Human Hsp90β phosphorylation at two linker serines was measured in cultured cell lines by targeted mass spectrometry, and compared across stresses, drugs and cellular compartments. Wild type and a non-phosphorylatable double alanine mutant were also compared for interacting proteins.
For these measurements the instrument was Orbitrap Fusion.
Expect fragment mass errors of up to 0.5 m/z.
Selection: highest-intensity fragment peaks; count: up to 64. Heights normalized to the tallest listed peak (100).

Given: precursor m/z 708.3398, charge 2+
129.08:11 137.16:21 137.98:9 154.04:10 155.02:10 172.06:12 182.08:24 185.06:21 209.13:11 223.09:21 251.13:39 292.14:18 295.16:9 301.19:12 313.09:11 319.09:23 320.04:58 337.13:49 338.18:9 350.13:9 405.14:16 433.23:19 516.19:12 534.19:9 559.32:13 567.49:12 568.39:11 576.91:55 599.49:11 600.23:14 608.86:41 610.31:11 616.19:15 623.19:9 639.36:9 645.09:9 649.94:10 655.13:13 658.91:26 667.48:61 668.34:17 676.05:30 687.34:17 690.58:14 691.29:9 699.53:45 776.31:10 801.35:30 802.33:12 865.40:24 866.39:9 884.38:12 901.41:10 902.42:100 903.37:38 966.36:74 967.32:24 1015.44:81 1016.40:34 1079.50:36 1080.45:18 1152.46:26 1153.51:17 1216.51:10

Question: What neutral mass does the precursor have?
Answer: 1414.665 Da, obtained as 2 × (m/z − 1.00728).

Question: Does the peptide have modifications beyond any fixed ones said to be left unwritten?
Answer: Yes. To be listed: oxidation on M9 and a heavy SILAC label on R11.

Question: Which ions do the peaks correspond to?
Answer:
185.06 → y1 +R[+10.0083]
313.09 → y2 +Q
623.19 → y4 +YM[+15.9949]
865.40 → y6 +NQ
966.36 → y7 +T
1079.50 → y8 +L
1216.51 → y9 +H
608.86 → y9++
337.13 → b3 +QAH
295.16 → y2-H2O
182.08 → b2-H2O
319.09 → b3-H2O
320.04 → b3-NH3
433.23 → b4-NH3
534.19 → b5-NH3
776.31 → b7-NH3
172.06 → a2
699.53 → p-H2O++
866.39 → y6 isotope
967.32 → y7 isotope
1080.45 → y8 isotope

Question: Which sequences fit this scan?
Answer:
- QAHLTNQYM[+15.9949]QR[+10.0083]: 99%

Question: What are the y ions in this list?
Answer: y1, y2, y4, y6, y7, y8 and y9.